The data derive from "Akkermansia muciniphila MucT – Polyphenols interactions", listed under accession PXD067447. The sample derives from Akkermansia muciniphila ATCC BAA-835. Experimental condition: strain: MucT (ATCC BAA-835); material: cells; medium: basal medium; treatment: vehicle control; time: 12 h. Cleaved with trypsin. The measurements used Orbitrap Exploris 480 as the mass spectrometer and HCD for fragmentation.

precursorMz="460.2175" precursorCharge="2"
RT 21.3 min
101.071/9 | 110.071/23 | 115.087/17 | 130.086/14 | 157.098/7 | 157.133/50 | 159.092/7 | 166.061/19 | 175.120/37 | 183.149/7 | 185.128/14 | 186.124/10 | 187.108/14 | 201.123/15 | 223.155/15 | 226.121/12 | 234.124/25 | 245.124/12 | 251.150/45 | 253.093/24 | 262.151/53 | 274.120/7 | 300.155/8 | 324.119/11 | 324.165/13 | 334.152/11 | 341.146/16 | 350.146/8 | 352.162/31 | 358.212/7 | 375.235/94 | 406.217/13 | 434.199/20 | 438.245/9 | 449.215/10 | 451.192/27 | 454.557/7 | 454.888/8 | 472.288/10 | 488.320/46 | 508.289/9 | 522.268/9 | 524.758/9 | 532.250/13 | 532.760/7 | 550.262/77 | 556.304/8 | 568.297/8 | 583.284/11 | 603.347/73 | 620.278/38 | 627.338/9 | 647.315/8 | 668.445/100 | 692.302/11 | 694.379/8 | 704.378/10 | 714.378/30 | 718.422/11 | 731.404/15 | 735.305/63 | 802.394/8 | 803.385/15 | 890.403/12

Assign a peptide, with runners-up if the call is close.
- ALDWGDSR | firm

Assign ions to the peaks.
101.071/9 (?) | 110.071/23 (?) | 115.087/17 (?) | 130.086/14 (?) | 157.098/7 (?) | 157.133/50 (a2) | 159.092/7 (W immonium) | 166.061/19 (?) | 175.120/37 (y1) | 183.149/7 (?) | 185.128/14 (b2) | 186.124/10 (?) | 187.108/14 (?) | 201.123/15 (?) | 223.155/15 (?) | 226.121/12 (?) | 234.124/25 (?) | 245.124/12 (y2-NH3) | 251.150/45 (?) | 253.093/24 (?) | 262.151/53 (y2) | 274.120/7 (?) | 300.155/8 (b3) | 324.119/11 (?) | 324.165/13 (?) | 334.152/11 (?) | 341.146/16 (?) | 350.146/8 (?) | 352.162/31 (?) | 358.212/7 (?) | 375.235/94 (?) | 406.217/13 (?) | 434.199/20 (y4) | 438.245/9 (?) | 449.215/10 (?) | 451.192/27 (?) | 454.557/7 (?) | 454.888/8 (?) | 472.288/10 (?) | 488.320/46 (?) | 508.289/9 (?) | 522.268/9 (?) | 524.758/9 (?) | 532.250/13 (?) | 532.760/7 (?) | 550.262/77 (?) | 556.304/8 (?) | 568.297/8 (?) | 583.284/11 (?) | 603.347/73 (?) | 620.278/38 (y5) | 627.338/9 (?) | 647.315/8 (?) | 668.445/100 (?) | 692.302/11 (?) | 694.379/8 (?) | 704.378/10 (?) | 714.378/30 (?) | 718.422/11 (?) | 731.404/15 (?) | 735.305/63 (y6) | 802.394/8 (?) | 803.385/15 (?) | 890.403/12 (?)
Looks chimeric with: TPHDVPQDILSR (3+), giving 375.235 -> y3 | 451.192 -> b4 | 488.320 -> y4 | 550.262 -> b5 | 603.347 -> y5 | 647.315 -> b6 | 731.404 -> y6 | 890.403 -> b8